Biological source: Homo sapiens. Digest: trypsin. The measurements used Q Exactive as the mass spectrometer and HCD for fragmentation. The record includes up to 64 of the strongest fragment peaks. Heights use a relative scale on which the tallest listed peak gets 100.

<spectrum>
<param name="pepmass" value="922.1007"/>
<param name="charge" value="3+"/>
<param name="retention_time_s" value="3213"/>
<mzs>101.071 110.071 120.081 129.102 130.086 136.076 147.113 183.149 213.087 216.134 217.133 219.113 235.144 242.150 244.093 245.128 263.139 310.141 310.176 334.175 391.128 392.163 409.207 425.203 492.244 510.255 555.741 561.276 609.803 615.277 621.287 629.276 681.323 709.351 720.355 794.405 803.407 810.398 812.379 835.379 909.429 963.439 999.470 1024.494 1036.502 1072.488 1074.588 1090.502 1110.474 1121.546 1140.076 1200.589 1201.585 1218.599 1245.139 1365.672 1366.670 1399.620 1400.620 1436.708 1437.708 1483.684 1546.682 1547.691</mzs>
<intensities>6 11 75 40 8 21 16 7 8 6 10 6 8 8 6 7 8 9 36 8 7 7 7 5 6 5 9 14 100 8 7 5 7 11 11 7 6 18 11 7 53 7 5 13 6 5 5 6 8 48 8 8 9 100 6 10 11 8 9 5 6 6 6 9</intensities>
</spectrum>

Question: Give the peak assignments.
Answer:
m/z 147.113: y1
m/z 310.176: y2
m/z 425.203: y3
m/z 709.351: y6
m/z 810.398: y7
m/z 1024.494: y9
m/z 1121.546: y10
m/z 561.276: y10^2+
m/z 1218.599: y11
m/z 609.803: y11^2+
m/z 1365.672: y12
m/z 1436.708: y13
m/z 492.244: b4
m/z 621.287: b5
m/z 720.355: b6
m/z 835.379: b7
m/z 963.439: b8
m/z 1110.474: b9
m/z 555.741: b9^2+
m/z 629.276: b10^2+
m/z 1399.620: b12
m/z 1546.682: b13
m/z 129.102: y1-18
m/z 130.086: y1-17
m/z 1200.589: y11-18
m/z 213.087: internal-PD
m/z 216.134: internal-SK
m/z 217.133: internal-FP-28
m/z 219.113: internal-FA
m/z 244.093: internal-DQ
m/z 245.128: internal-FP
m/z 310.141: internal-PPD
m/z 391.128: internal-DQM[+15.9949]
m/z 409.207: internal-PPDV
m/z 510.255: internal-PPDVT
m/z 101.071: immonium Q
m/z 120.081: immonium F
m/z 136.076: immonium Y
m/z 1201.585: y11-18 isotope
m/z 1366.670: y12 isotope
m/z 1400.620: b12 isotope
m/z 1437.708: y13 isotope
m/z 1547.691: b13 isotope

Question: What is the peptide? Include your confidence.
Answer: FSKEEVDQM[+15.9949]FAAFPPDVTGNLDYK - 0.99